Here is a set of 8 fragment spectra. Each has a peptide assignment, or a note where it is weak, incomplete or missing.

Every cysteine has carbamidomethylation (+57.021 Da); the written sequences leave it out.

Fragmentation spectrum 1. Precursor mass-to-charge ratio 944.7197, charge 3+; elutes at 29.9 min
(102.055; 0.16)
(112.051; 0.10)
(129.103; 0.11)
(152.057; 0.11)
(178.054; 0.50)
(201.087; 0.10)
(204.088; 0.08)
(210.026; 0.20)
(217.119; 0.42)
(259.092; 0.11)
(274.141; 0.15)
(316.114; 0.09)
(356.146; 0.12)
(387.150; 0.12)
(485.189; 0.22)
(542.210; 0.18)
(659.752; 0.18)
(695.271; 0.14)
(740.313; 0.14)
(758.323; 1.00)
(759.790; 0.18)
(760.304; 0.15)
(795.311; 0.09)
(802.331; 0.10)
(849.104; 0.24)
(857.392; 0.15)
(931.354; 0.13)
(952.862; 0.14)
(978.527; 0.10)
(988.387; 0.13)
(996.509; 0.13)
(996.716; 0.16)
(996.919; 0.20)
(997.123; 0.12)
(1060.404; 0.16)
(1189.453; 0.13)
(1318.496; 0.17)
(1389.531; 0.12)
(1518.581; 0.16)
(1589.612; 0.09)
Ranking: {"REEEEEEEEEAEAGEEAVPEEEGPT": "99%"}
Calculated mass: 2831.1265 Da | Precursor error: +3.8 ppm
Ion assignments:
102.055 y1-H2O
201.087 int. EA
217.119 y2
259.092 int. EE
274.141 y3
316.114 int. GEE
356.146 int. PEE
387.150 int. EAGE
485.189 int. PEEE
542.210 int. PEEEG
659.752 b10++
695.271 b11++
740.313 y7-H2O
758.323 y7
759.790 b12++
795.311 b13++
802.331 b6
857.392 y8
952.862 b16++
988.387 b17++
1060.404 b8
1189.453 b9
1318.496 b10
1389.531 b11
1518.581 b12
1589.612 b13

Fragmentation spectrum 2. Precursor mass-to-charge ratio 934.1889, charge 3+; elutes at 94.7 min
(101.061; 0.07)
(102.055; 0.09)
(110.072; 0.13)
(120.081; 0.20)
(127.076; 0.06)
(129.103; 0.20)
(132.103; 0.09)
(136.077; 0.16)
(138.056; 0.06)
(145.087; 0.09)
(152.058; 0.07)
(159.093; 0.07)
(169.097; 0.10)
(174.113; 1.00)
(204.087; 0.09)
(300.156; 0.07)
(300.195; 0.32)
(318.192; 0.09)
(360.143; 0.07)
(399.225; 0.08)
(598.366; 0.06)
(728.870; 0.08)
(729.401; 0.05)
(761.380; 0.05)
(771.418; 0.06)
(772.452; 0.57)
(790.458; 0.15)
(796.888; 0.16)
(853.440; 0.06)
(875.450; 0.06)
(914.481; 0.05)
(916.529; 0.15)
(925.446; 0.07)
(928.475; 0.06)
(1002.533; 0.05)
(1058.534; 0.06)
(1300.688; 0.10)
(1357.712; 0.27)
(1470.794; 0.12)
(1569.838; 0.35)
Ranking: {"LIISELRNQYVTLHDM(ox)ILKNIEK via the M+1 peak": "20%", "LIISELRN(deam)QYVTLHDM(ox)ILKNIEK": "10%"}
Ion assignments for the first candidate:
102.055 E immonium
110.072 H immonium
129.103 y1-H2O
136.077 Y immonium
772.452 b13++
1470.794 y12
1569.838 y13

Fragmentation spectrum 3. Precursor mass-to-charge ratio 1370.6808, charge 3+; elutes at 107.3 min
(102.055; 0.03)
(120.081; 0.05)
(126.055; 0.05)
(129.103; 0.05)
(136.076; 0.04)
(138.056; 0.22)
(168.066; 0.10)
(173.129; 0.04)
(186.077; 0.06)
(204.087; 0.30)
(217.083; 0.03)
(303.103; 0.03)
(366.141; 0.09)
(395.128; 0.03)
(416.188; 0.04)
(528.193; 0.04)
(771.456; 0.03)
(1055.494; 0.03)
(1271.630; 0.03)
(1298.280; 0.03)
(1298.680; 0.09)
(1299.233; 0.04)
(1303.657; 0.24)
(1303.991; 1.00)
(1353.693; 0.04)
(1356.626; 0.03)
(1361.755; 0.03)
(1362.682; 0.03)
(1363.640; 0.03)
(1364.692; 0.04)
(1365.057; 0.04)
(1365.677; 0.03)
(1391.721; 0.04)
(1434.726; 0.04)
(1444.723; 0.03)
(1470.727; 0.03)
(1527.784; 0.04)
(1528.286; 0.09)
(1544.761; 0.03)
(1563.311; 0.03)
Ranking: {"AEPPQCTSLAWSADGQ(deam)TLFAGYTDNLVRVWQVTIGTR": "25%", "AEPPQCTSLAWSADGQTLFAGYTDNLVRVWQVTIGTR via the M+1 peak": "20%"}
Ion assignments for the first candidate:
102.055 E immonium
120.081 F immonium
136.076 Y immonium
771.456 y13++
1055.494 b10
1298.680 y23++
1303.991 y35+++
1364.692 parent-H2O+++
1391.721 y25++
1528.286 y27++

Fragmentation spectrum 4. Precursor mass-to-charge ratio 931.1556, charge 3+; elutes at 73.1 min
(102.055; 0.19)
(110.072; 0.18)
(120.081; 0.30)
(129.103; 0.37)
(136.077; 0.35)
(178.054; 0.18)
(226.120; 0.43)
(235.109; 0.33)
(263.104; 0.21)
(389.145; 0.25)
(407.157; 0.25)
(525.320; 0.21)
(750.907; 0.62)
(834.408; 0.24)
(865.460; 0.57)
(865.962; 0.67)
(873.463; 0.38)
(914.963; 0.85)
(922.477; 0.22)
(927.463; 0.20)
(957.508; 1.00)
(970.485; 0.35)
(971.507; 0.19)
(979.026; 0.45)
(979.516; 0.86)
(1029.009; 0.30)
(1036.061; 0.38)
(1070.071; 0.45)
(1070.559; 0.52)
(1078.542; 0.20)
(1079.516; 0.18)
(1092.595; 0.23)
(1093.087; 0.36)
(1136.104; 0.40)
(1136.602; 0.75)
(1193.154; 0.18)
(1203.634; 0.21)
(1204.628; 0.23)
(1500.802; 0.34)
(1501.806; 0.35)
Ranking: {"DLNKSINPDEAVAYGAAVQAAILM(ox)GDK via the M+1 peak": "25%"}
Ion assignments:
102.055 E immonium
129.103 y1-H2O
136.077 Y immonium
914.963 b18++
970.485 b19-NH3++
1203.634 y12
1204.628 y12 iso1

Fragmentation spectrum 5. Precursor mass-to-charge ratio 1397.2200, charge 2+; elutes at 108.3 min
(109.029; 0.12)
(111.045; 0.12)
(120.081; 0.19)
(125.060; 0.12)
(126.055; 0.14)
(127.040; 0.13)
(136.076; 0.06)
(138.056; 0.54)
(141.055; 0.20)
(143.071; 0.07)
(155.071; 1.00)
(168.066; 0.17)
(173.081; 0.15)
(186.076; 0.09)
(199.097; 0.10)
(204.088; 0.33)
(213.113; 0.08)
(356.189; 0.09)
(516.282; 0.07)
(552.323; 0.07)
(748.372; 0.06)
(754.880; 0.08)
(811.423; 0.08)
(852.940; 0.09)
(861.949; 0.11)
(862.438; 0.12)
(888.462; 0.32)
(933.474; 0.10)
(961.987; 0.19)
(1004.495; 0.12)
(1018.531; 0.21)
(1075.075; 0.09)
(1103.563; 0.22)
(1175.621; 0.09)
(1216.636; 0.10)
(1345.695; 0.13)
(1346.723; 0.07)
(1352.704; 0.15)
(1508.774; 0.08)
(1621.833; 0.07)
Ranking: {"VGAGAPVYM(ox)AAVLEYLTAEILELAGNAA": "90%"}
Calculated mass: 2792.4306 Da | Precursor error: -1.9 ppm
Ion assignments:
136.076 Y immonium
356.189 b5
516.282 y6
552.323 b7
933.474 b10
1004.495 b11
1103.563 b12
1216.636 b13
1345.695 b14
1508.774 b15
1621.833 b16

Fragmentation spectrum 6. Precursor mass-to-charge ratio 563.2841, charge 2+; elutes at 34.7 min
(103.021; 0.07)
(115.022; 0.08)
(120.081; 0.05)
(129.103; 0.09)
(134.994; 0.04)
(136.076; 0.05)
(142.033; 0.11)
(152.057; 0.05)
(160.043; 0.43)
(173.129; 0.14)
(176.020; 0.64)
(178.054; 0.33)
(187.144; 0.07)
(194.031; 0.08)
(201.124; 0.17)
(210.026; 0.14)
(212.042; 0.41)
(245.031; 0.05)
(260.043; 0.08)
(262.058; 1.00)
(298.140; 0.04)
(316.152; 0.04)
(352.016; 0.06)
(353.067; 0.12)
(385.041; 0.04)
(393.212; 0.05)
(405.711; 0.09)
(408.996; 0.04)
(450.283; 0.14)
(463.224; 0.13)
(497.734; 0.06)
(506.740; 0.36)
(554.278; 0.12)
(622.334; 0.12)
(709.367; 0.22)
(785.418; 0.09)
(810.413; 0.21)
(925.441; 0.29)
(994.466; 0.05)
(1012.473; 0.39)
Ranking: {"ISDTSGDFRK": "99%"}
Calculated mass: 1124.5462 Da | Precursor error: +6.6 ppm
Ion assignments:
120.081 F immonium
129.103 y1-H2O
173.129 a2
201.124 b2
298.140 b3-H2O
316.152 b3
405.711 y7++
450.283 y3
463.224 y8++
497.734 y9-H2O++
506.740 y9++
554.278 parent-H2O++
622.334 y5
709.367 y6
810.413 y7
925.441 y8
994.466 y9-H2O
1012.473 y9

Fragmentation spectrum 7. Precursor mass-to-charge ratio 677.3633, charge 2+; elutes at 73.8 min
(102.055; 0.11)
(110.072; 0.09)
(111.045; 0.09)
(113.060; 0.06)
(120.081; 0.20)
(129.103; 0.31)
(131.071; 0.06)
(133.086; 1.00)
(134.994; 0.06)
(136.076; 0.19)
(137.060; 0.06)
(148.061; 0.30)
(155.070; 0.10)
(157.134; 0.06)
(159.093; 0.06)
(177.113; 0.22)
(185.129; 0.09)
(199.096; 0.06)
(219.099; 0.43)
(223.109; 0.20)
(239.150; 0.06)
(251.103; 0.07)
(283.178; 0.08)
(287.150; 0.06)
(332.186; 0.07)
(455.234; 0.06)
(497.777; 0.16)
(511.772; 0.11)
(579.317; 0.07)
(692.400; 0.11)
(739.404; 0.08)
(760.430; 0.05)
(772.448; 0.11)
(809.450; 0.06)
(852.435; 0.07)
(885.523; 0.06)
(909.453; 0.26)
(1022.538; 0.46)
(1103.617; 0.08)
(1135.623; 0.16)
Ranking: {"SYSKLLCGLLAE": "99%"}
Calculated mass: 1352.7010 Da | Precursor error: +8.2 ppm
Ion assignments:
102.055 E immonium
136.076 Y immonium
148.061 y1
157.134 int. LA-CO
185.129 int. LA
219.099 y2
223.109 a2
251.103 b2
332.186 y3
455.234 b8++
511.772 b9++
579.317 b5
692.400 b6
852.435 b7
909.453 b8
1022.538 b9
1103.617 y10
1135.623 b10

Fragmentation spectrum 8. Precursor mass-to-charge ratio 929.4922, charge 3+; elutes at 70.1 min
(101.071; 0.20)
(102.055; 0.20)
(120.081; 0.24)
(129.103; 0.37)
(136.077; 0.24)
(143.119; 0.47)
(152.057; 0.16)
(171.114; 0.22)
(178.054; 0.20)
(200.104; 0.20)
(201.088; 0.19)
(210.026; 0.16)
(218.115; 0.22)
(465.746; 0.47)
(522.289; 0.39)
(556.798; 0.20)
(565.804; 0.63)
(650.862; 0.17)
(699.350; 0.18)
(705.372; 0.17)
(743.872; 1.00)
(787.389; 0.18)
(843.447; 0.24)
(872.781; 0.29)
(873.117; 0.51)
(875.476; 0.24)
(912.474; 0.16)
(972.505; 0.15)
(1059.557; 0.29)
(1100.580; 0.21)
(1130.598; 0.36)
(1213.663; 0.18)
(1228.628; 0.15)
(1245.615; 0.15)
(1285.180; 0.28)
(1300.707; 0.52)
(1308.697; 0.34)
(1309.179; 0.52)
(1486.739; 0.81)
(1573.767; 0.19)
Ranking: unassigned

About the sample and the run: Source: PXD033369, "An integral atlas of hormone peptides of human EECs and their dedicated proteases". Species: Homo sapiens. Proteolysis was carried out with trypsin. The instrument in this experiment was Orbitrap Exploris 480.